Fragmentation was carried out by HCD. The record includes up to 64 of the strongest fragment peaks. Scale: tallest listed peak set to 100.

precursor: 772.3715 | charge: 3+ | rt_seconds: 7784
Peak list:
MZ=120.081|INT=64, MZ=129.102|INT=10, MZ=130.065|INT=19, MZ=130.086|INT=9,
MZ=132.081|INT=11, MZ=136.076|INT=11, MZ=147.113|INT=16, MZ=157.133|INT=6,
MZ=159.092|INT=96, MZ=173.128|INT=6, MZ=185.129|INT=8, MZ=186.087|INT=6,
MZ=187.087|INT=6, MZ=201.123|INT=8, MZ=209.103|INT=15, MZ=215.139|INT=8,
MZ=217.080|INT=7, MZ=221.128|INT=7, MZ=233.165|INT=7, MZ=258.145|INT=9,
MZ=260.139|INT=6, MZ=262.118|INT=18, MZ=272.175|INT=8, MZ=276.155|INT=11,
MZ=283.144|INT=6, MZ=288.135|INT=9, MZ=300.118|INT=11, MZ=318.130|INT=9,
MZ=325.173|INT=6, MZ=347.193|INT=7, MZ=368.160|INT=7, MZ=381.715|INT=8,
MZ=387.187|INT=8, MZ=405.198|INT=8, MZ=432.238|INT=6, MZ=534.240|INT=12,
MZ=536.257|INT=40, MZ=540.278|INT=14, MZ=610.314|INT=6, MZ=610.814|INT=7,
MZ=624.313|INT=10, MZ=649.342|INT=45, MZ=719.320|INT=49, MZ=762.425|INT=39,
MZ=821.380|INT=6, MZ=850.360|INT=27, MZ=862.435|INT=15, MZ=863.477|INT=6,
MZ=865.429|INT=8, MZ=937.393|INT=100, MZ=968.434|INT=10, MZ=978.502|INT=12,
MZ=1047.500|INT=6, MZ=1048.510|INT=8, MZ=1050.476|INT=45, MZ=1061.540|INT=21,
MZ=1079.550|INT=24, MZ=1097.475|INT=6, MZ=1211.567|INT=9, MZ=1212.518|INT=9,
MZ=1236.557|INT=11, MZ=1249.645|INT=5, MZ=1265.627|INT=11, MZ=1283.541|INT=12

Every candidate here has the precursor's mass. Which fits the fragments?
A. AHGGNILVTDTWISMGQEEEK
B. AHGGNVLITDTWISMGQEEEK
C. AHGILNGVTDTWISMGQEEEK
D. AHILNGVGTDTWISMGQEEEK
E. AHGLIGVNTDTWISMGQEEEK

Answer: B (AHGGNVLITDTWISMGQEEEK). Compare the matched b and y ions: 18 for A, 21 for B, 18 for C, 18 for D and 18 for E.

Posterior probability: 0.99
Fragment matches: y1-H2O (129.102) | y1-NH3 (130.086) | y1 (147.113) | imm W (159.092) | int. IS-CO (173.128) | int. GQ (186.087) | int. IS (201.123) | b2 (209.103) | int. IT (215.139) | int. TD (217.080) | y2-H2O (258.145) | int. TW-CO (260.139) | y2 (276.155) | int. TW (288.135) | int. TDT-H2O (300.118) | int. TDT (318.130) | b7 2+ (325.173) | b8 2+ (381.715) | y3-H2O (387.187) | y3 (405.198) | b9 2+ (432.238) | y4 (534.240) | b6 (536.257) | b11 2+ (540.278) | b12-H2O 2+ (624.313) | b7 (649.342) | y6 (719.320) | b8 (762.425) | y7 (850.360) | b9 (863.477) | y8 (937.393) | b10 (978.502) | y9 (1050.476) | b11-H2O (1061.540) | b11 (1079.550) | y10 (1236.557) | b12 (1265.627)